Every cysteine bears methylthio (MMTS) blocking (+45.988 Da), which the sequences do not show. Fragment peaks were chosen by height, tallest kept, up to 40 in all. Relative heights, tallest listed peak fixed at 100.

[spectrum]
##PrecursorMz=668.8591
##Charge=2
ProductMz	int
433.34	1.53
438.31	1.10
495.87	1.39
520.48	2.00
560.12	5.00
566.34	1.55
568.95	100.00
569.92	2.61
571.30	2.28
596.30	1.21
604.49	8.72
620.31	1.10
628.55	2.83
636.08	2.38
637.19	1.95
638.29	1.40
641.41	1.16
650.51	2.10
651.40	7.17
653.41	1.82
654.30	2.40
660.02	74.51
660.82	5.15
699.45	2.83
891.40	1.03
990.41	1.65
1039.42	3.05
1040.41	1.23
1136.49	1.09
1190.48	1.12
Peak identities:
571.30 → y5
699.45 → y6 +K
1039.42 → y9 +PNE
568.95 → y10++ +P
604.49 → y11++ +A
660.02 → parent-H2O++
1040.41 → y9 13C
Peptide: EAPPNEKPEVVK, probability 99%
PTMs: none; Formula: C59H97N15O20; Calculated mass: 1335.7034 Da; Precursor error: +0.2 ppm; Intensity explained: 79%; Protein: 40S ribosomal protein S15 (BEMITA_LOCUS636, A0A9N9ZZP3); Organism: Bemisia tabaci; Neutral mass: 1335.704 Da

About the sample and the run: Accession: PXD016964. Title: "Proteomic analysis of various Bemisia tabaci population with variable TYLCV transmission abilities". The sample was obtained from Bemisia tabaci. The sample: material: whole adult insects; medium: cotton seedlings. The enzyme used for digestion was trypsin. Measurements were performed with LTQ Orbitrap Velos as the instrument. Fragment masses are of low resolution, good to about 0.5 m/z.